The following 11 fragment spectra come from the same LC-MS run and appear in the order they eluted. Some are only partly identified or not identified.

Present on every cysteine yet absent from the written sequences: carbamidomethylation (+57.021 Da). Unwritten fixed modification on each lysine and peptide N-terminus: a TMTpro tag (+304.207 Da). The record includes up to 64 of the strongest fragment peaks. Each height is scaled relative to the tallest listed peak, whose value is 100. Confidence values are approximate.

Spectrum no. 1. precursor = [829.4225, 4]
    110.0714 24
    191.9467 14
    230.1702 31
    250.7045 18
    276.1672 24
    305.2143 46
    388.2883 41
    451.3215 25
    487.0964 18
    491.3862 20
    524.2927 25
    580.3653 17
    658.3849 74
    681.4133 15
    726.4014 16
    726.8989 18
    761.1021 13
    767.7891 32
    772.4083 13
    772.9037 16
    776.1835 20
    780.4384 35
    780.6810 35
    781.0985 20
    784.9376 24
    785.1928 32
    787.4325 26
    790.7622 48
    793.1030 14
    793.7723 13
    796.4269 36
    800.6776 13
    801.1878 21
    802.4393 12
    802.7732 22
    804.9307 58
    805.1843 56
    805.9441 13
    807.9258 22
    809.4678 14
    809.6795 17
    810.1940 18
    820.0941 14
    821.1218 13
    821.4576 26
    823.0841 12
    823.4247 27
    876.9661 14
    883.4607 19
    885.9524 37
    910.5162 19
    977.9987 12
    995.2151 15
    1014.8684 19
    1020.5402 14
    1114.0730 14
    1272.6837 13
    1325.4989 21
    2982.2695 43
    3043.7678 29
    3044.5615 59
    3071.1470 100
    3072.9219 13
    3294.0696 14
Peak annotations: 110.0714 is H immonium, 305.2143 is whole tag, 451.3215 is y1, 524.2927 is y6^2, 580.3653 is y2, 658.3849 is b4-H3PO4, 681.4133 is y3, 726.4014 is b8-H3PO4^2, 726.8989 is b8-H3PO4^2+i, 804.9307 is precursor-H3PO4^4, 805.1843 is precursor-H3PO4^4+i, 809.4678 is y4, 883.4607 is y13^2, 910.5162 is y5, 1272.6837 is y8
Call: NLGS[Phospho]PPKS[Phospho]PTHASPQHTQTEK - 0.90
From protein: Bridge-like lipid transfer protein family member 3B (Bltp3b, A2RSJ4) | Protein positions: 411-431 | Species: Mus musculus

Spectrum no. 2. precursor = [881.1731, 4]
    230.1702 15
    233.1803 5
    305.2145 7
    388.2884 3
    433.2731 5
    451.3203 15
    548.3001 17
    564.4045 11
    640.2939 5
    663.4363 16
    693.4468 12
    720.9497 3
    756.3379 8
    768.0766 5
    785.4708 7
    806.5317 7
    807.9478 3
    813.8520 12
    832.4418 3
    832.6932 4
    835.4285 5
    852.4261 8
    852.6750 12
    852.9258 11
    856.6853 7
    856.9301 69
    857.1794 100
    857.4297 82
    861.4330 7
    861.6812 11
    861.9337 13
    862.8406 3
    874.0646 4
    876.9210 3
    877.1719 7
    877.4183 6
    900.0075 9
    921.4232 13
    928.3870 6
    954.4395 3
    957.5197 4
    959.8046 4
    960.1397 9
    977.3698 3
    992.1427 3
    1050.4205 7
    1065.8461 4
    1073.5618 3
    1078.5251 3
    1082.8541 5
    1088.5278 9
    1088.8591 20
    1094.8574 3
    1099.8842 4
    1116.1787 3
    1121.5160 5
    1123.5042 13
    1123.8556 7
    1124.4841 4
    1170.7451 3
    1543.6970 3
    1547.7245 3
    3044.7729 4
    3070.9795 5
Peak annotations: 305.2145 is whole tag, 433.2731 is b1, 451.3203 is y1, 564.4045 is y2, 663.4363 is y6^2, 693.4468 is y3, 720.9497 is y7^2, 785.4708 is y8^2, 806.5317 is y4, 856.6853 is precursor-H3PO4^4, 876.9210 is precursor-NH3^4, 877.1719 is precursor-NH3^4+i, 877.4183 is precursor-NH3^4+2i, 900.0075 is y10^2, 957.5197 is y11^2, 1073.5618 is y13-H3PO4^2
Call: QNGSNDSDRYS[Phospho]DNDEDSKIELK - 0.65 or QNGSNDS[Phospho]DRYSDNDEDSKIELK - 0.15 or QNGSNDSDRY[Phospho]SDNDEDSKIELK - 0.10 or QNGS[Phospho]NDSDRYSDNDEDSKIELK - 0.10
From protein: Lamina-associated polypeptide 2, isoforms beta/delta/epsilon/gamma (Tmpo, Q61029) | Protein positions: 173-194 | Species: Mus musculus

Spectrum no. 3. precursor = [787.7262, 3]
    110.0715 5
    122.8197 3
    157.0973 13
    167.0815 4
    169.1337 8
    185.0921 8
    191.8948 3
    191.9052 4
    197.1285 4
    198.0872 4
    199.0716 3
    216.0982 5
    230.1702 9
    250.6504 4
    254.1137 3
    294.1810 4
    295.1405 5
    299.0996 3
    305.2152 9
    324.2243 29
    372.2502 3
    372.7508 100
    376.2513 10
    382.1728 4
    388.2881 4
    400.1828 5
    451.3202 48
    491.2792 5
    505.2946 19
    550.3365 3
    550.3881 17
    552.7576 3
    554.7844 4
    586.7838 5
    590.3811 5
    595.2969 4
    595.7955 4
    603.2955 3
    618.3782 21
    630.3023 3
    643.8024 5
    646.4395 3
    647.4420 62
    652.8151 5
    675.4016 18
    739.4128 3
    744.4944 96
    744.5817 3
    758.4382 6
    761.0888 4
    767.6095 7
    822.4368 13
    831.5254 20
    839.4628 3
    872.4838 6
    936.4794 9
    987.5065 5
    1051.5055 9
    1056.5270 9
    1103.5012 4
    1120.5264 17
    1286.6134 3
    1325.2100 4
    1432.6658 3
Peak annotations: 157.0973 is int PS-CO, 167.0815 is int PS-H2O, 169.1337 is int PV-CO, 185.0921 is int PS, 197.1285 is int PV, 198.0872 is int SQ-H2O, 216.0982 is int SQ, 294.1810 is int PPV, 305.2152 is whole tag, 324.2243 is y3^2, 372.7508 is y4^2, 376.2513 is b1, 400.1828 is int PSQS, 451.3202 is y1, 505.2946 is b2, 550.3881 is y2, 590.3811 is a3, 618.3782 is b3, 647.4420 is y3, 675.4016 is b4, 744.4944 is y4, 758.4382 is b5-CH4SO, 822.4368 is b5, 831.5254 is y5, 872.4838 is b6-CH4SO, 936.4794 is b6, 987.5065 is b7-CH4SO, 1051.5055 is b7, 1120.5264 is b8-H3PO4, 1432.6658 is b11-H3PO4
Call: AELGM[Oxidation]NDS[Phospho]PSQSPPVK - 0.95 or AELGM[Oxidation]NDSPS[Phospho]QSPPVK - 0.05

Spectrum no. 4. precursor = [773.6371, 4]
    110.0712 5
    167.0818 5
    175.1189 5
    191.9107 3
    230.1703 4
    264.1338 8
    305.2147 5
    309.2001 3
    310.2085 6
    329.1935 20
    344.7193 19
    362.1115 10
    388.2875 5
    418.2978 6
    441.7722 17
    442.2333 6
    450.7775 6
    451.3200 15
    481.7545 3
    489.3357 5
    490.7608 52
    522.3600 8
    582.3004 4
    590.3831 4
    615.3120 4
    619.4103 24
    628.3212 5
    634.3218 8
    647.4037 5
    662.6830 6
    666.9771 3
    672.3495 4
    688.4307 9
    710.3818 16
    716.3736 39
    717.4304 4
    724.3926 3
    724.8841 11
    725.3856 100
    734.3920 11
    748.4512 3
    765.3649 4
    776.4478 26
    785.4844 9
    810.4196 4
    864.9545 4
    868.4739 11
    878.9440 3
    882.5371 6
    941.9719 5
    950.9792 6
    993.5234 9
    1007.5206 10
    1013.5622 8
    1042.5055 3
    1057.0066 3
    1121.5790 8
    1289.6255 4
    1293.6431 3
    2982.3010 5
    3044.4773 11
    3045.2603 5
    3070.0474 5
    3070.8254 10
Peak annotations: 110.0712 is H immonium, 305.2147 is whole tag, 310.2085 is y3^2, 344.7193 is y4-H3PO4^2, 362.1115 is int PPS[Phospho], 418.2978 is b1, 441.7722 is y6-H3PO4^2, 442.2333 is y5^2, 451.3200 is y1, 481.7545 is y6-H2O^2, 489.3357 is b2, 490.7608 is y6^2, 522.3600 is y2, 590.3831 is b3, 619.4103 is y3, 647.4037 is b4, 666.9771 is b17^3, 688.4307 is y4-H3PO4, 716.3736 is y11^2, 748.4512 is a5, 776.4478 is b5, 785.4844 is y5-H3PO4, 810.4196 is b14-H3PO4^2, 878.9440 is b15-H3PO4^2, 882.5371 is y6-H3PO4, 950.9792 is b17-H3PO4^2, 1007.5206 is b18-H3PO4^2, 1013.5622 is b8-H3PO4
Call: LATGEPAS[Phospho]PHDSLGHSGLPPS[Phospho]PAK - 0.90 or LATGEPASPHDS[Phospho]LGHSGLPPS[Phospho]PAK - 0.05
From protein: Voltage-dependent P/Q-type calcium channel subunit alpha-1A (Cacna1a, P97445) | Protein positions: 1031-1054 | Species: Mus musculus

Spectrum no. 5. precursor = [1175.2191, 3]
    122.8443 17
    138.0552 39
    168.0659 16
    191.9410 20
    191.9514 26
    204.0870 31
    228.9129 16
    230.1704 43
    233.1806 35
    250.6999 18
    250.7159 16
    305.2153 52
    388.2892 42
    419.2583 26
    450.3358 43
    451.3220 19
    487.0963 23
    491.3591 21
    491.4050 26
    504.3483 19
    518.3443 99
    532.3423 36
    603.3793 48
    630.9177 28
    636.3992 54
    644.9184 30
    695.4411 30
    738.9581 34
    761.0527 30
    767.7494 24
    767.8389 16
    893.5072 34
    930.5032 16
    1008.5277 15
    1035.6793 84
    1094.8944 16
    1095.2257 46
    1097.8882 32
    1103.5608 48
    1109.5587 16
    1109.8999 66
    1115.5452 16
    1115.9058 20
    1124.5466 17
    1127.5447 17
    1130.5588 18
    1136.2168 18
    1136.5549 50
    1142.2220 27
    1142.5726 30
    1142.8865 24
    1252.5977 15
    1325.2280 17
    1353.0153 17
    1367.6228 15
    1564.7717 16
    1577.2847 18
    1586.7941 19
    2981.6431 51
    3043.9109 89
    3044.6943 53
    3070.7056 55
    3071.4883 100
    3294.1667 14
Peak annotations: 305.2153 is whole tag, 419.2583 is b1, 451.3220 is y1, 504.3483 is a2, 518.3443 is b4^2, 532.3423 is b2, 603.3793 is b3, 636.3992 is b7-NH3^2, 644.9184 is b7^2, 695.4411 is b8^2, 738.9581 is b9^2, 930.5032 is b12^2, 1035.6793 is b4, 1109.8999 is y16-NH3^2, 1124.5466 is y7
Call: NLAKPGVTSTS[Phospho]DS[Phospho]EDEDDQEGEK - 0.50 or NLAKPGVTST[Phospho]SDS[Phospho]EDEDDQEGEK - 0.25 or NLAKPGVTST[Phospho]S[Phospho]DSEDEDDQEGEK - 0.10

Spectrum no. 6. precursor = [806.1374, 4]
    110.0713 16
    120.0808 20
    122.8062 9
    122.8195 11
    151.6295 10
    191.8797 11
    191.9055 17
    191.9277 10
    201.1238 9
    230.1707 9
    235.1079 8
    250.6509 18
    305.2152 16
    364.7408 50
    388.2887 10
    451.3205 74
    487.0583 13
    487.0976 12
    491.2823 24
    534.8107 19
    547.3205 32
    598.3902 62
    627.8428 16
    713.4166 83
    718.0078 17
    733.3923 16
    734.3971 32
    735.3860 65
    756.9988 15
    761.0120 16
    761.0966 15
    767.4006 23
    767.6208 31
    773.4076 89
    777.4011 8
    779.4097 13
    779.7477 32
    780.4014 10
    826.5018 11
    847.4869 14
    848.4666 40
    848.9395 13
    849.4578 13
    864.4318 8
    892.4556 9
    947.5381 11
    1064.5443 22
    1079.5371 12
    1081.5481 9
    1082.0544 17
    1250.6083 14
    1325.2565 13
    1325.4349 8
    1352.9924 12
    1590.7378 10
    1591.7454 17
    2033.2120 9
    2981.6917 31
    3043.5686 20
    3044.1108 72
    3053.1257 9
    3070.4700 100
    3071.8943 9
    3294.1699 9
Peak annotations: 110.0713 is H immonium, 120.0808 is F immonium, 305.2152 is whole tag, 451.3205 is y1, 598.3902 is y2, 713.4166 is y3, 734.3971 is b4, 826.5018 is y4, 847.4869 is b5
Call: NTVDLVT[Phospho]TCHIHSSSDDEIDFK - 0.30 or NTVDLVTT[Phospho]CHIHSSSDDEIDFK - 0.15 or NTVDLVTTCHIHS[Phospho]SSDDEIDFK - 0.15 or NTVDLVTTCHIHSS[Phospho]SDDEIDFK - 0.10

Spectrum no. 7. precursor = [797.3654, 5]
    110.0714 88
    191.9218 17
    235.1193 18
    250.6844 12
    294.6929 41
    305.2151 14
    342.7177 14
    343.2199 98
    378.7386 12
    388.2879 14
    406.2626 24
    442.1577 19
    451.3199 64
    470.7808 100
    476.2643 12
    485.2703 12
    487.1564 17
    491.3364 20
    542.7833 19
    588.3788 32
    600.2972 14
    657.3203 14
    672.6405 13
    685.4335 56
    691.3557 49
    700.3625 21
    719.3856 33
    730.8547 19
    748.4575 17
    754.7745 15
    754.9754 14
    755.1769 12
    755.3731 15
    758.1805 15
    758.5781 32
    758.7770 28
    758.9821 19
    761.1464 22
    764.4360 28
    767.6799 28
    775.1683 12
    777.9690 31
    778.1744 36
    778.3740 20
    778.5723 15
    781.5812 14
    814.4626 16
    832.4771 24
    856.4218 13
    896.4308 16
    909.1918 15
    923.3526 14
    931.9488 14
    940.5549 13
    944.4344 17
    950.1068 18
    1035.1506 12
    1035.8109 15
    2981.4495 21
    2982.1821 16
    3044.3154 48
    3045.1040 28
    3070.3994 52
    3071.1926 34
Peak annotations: 110.0714 is H immonium, 235.1193 is int HP, 294.6929 is y2^2, 305.2151 is whole tag, 343.2199 is y3^2, 378.7386 is y4^2, 406.2626 is b1, 442.1577 is int PNDD, 451.3199 is y1, 470.7808 is y6^2, 476.2643 is b6-H2O^2, 485.2703 is b6^2, 588.3788 is y2, 685.4335 is y3, 691.3557 is y10^2, 719.3856 is b4, 814.4626 is b5-H2O, 832.4771 is b5, 896.4308 is y14^2, 931.9488 is y15^2, 940.5549 is y6
Call: TPSELHNDNFS[Phospho]LS[Phospho]TIAEGSHPNDDPSAPHK - 0.45 or TPSELHNDNFS[Phospho]LST[Phospho]IAEGSHPNDDPSAPHK - 0.20 or TPSELHNDNFSLS[Phospho]T[Phospho]IAEGSHPNDDPSAPHK - 0.10

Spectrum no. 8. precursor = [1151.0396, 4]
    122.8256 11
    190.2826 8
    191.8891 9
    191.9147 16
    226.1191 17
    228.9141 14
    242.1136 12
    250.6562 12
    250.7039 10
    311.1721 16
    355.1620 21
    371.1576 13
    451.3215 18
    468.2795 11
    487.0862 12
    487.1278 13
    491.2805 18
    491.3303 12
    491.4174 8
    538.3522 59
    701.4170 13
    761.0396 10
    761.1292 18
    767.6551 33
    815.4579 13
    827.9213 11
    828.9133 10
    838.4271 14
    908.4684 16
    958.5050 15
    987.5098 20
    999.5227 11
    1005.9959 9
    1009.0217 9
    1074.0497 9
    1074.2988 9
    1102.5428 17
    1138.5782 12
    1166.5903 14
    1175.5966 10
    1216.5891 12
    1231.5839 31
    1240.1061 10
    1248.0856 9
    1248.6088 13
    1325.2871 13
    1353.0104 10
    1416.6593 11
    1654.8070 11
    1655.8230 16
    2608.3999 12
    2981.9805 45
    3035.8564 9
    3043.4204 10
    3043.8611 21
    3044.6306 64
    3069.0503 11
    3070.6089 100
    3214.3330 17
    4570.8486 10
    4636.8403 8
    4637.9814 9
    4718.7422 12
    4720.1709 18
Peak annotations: 311.1721 is int PVN, 355.1620 is int PQE, 451.3215 is y1, 468.2795 is b1, 538.3522 is y2, 701.4170 is y3, 815.4579 is y4, 827.9213 is y12^2, 838.4271 is b5-H3PO4, 908.4684 is b11-H3PO4^2, 987.5098 is y6, 1102.5428 is y7, 1231.5839 is y8, 1248.0856 is b17-H3PO4^2, 1654.8070 is y12, 1655.8230 is b9
Call: YVS[Phospho]SDGTEKEEVTM[Oxidation]QGM[Oxidation]PQEPVNIEDGDNYSK - 0.45 or YVSS[Phospho]DGTEKEEVTM[Oxidation]QGM[Oxidation]PQEPVNIEDGDNYSK - 0.35 or YVSSDGT[Phospho]EKEEVTM[Oxidation]QGM[Oxidation]PQEPVNIEDGDNYSK - 0.05
From protein: Ankyrin-2 (Ank2, Q8C8R3) | Protein positions: 3848-3879 | Species: Mus musculus

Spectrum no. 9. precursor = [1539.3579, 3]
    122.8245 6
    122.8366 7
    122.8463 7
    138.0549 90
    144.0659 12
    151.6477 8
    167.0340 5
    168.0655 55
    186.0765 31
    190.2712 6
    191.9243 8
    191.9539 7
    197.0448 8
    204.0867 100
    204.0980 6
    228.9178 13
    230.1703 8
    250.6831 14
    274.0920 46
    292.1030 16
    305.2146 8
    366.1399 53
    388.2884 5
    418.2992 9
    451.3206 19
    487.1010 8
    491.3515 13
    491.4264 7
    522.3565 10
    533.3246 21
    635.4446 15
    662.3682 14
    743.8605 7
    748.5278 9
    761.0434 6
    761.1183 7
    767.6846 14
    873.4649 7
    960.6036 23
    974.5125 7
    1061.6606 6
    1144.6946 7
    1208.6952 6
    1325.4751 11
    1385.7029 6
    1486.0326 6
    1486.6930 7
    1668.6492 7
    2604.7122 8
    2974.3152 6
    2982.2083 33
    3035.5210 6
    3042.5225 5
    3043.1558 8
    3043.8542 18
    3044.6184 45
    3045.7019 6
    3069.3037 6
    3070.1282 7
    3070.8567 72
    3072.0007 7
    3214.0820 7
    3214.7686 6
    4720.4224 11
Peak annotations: 305.2146 is whole tag, 418.2992 is b1, 451.3206 is y1, 522.3565 is y2, 533.3246 is b2, 635.4446 is y3, 662.3682 is b3, 748.5278 is y4, 873.4649 is b5, 960.6036 is y6, 974.5125 is b6, 1061.6606 is y7, 1144.6946 is y8-CH4SO, 1208.6952 is y8
Call: IDEPNTPY[Phospho]HNM[Oxidation]IGDDEDAYSDSEGNEVM[Oxidation]TPDILAK - 0.65 or IDEPNTPYHNM[Oxidation]IGDDEDAYS[Phospho]DSEGNEVM[Oxidation]TPDILAK - 0.10 or IDEPNTPYHNM[Oxidation]IGDDEDAY[Phospho]SDSEGNEVM[Oxidation]TPDILAK - 0.05 or IDEPNTPYHNM[Oxidation]IGDDEDAYSDS[Phospho]EGNEVM[Oxidation]TPDILAK - 0.05

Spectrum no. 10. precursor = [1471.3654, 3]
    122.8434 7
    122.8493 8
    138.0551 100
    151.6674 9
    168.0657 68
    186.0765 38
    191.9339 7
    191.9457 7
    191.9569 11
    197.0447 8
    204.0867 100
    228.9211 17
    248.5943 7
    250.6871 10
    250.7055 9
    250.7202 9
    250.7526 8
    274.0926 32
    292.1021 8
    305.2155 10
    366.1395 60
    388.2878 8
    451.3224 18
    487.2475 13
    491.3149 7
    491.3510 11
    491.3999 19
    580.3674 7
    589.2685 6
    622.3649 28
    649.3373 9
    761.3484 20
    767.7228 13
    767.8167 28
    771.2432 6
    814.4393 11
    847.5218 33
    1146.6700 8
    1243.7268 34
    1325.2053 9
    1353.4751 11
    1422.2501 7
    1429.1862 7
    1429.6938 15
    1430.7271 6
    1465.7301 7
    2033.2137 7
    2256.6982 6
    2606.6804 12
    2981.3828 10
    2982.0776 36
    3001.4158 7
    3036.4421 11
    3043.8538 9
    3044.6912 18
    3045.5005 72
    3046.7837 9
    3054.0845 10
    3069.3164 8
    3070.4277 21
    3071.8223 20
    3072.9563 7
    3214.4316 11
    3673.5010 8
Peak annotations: 305.2155 is whole tag, 451.3224 is y1, 580.3674 is y2, 622.3649 is y9^2, 649.3373 is b10^2, 814.4393 is b5, 847.5218 is y5, 1146.6700 is y8, 1243.7268 is y9
Call: GHDLSPLASDILTNTS[Phospho]GS[Phospho]MDEGDDYLPPTTPAVEK - 0.10 or GHDLSPLASDILT[Phospho]NTS[Phospho]GSMDEGDDYLPPTTPAVEK - 0.05 or GHDLSPLASDILT[Phospho]NTSGS[Phospho]MDEGDDYLPPTTPAVEK - 0.05 or GHDLSPLASDILTNT[Phospho]S[Phospho]GSMDEGDDYLPPTTPAVEK - 0.05

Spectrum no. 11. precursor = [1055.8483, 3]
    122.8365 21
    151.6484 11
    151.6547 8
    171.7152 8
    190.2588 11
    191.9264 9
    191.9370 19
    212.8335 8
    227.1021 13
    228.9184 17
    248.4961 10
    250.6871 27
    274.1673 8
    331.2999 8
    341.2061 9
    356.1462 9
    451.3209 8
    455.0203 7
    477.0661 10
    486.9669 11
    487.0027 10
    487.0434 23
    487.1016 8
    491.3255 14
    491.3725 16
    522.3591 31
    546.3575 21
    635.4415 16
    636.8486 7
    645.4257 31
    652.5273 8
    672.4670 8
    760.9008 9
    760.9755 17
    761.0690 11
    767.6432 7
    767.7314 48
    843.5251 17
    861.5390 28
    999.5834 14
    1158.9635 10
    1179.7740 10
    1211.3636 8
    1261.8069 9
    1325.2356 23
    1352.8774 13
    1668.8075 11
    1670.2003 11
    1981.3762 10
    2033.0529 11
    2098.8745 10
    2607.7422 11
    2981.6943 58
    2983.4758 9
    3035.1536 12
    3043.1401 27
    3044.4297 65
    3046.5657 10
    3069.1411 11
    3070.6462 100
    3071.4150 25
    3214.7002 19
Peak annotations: 451.3209 is y1, 522.3591 is y2, 546.3575 is b2, 635.4415 is y3, 645.4257 is b3, 843.5251 is b5, 861.5390 is y5
Call: LQVPTPEEMSNLTPES[Phospho]S[Phospho]PELAK - 0.30 or LQVPTPEEMSNLT[Phospho]PESS[Phospho]PELAK - 0.20 or LQVPTPEEMS[Phospho]NLTPESS[Phospho]PELAK - 0.10 or LQVPTPEEMS[Phospho]NLT[Phospho]PESSPELAK - 0.10

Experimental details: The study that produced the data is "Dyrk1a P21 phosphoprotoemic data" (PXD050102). Species sampled: Mus musculus. The study characterises knock-in mice carrying a human autism-linked Dyrk1a frameshift mutation (I48K) and tests whether early chronic lithium treatment rescues their phenotypes. Whole-brain phospho-proteomes were compared between wild-type and mutant mice, vehicle- or lithium-treated, at postnatal day 21. Only two fraction runs are deposited, so each run likely holds several conditions. Proteins were subjected to digestion with trypsin. These are HCD spectra acquired on Orbitrap Fusion.